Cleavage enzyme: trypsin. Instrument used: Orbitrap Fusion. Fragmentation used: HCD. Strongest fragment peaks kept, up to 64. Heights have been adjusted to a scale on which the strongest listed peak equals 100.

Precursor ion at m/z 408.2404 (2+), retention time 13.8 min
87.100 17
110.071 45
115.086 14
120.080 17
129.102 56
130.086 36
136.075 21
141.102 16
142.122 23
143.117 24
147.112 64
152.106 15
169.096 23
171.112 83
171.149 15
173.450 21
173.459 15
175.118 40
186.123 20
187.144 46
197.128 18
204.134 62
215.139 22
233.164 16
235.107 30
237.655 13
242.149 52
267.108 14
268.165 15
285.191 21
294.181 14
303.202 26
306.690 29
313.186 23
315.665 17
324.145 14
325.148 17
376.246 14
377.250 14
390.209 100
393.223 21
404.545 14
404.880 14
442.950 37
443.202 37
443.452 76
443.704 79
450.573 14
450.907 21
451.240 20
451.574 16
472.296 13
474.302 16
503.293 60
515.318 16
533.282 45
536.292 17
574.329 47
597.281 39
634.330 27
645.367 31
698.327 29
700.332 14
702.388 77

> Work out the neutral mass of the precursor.
A neutral mass of 814.466 Da follows from (m/z − 1.00728) × 2.

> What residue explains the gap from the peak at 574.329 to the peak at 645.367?
The step is 71.038; alanine (A) has residue mass 71.037 and matches it.

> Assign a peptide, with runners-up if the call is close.
LGAALGASR 0.99

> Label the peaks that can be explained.
143.117 → a2
171.112 → b2
175.118 → y1
242.149 → b3
285.191 → a4
313.186 → b4
390.209 → y4
503.293 → y5
574.329 → y6
645.367 → y7
702.388 → y8

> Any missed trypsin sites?
No missed sites.

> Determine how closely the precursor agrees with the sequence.
theoretical_mz=408.2403; error=+0.2 ppm.